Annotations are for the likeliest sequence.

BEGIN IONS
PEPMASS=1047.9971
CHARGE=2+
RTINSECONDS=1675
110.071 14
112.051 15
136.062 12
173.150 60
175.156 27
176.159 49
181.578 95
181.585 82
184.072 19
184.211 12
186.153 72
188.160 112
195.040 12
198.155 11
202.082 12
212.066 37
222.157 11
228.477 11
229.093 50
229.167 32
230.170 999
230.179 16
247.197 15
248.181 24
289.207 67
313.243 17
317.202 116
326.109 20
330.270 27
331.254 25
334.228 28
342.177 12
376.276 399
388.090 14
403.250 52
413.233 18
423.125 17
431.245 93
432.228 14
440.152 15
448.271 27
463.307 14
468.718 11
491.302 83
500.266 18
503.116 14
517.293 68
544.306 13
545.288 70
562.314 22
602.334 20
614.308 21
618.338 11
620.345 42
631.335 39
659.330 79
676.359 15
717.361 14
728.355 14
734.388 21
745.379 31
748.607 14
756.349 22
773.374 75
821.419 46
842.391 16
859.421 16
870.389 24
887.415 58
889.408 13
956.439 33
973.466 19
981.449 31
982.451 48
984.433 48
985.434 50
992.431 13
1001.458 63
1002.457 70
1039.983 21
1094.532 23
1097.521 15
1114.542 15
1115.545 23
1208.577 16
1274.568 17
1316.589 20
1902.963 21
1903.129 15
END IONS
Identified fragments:
| m/z | ion |
|---|---|
| 230.170 | intact tag |
| 289.207 | a1 |
| 317.202 | b1 |
| 342.177 | int NNL |
| 376.276 | y1 |
| 403.250 | a2 |
| 413.233 | b2-H2O |
| 431.245 | b2 |
| 491.302 | y2 |
| 517.293 | a3 |
| 545.288 | b3 |
| 602.334 | y3-H2O |
| 620.345 | y3 |
| 631.335 | a4 |
| 659.330 | b4 |
| 717.361 | y4-NH3 |
| 734.388 | y4 |
| 745.379 | a5 |
| 756.349 | b5-NH3 |
| 773.374 | b5 |
| 821.419 | y5 |
| 859.421 | a6 |
| 870.389 | b6-NH3 |
| 887.415 | b6 |
| 973.466 | a7 |
| 981.449 | y6 |
| 984.433 | b7-NH3 |
| 985.434 | b7-NH3 13C |
| 1001.458 | b7 |
| 1002.457 | b7 13C |
| 1094.532 | y7 |
| 1097.521 | b8-NH3 |
| 1114.542 | b8 |
| 1208.577 | y8 |
| 1274.568 | b9 |
Leading candidate: (+229.16)-SNNNNNNLC(+57.02)SNEDK(+229.16)
Probability correct: 99%
Also possible: none in contention
Modified residues: a TMT 6/10/11-plex tag on the N-terminus, carbamidomethylation on C9 and a TMT 6/10/11-plex tag on K14
Chemical formula: C76[13C]8H137N25[15N]2O33S
Precursor error: -0.3 ppm
Matched intensity: 67%
Bond coverage: 13 of 13
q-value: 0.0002
From protein: MMS19-like protein, putative (PF3D7_0505000, C0H4C6)
Precursor neutral mass: 2093.980 Da
Residues whose order the peaks leave open: none

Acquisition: Origin (species): Plasmodium falciparum 3D7. The sample: strain: 3D7 DiCre PP7-HA:loxP; material: schizonts (saponin-lysed parasite pellet); medium: RPMI 1640 with Albumax II in human erythrocytes; extract: SMOAC phosphopeptide enrichment, basic reversed-phase fractionation; tmt channels: vehicle (DMSO) vs rapamycin-induced PP7 disruption, 5 each; fraction: fraction 4. The proteins underwent trypsin digestion. Run on Orbitrap Eclipse, fragmented with HCD.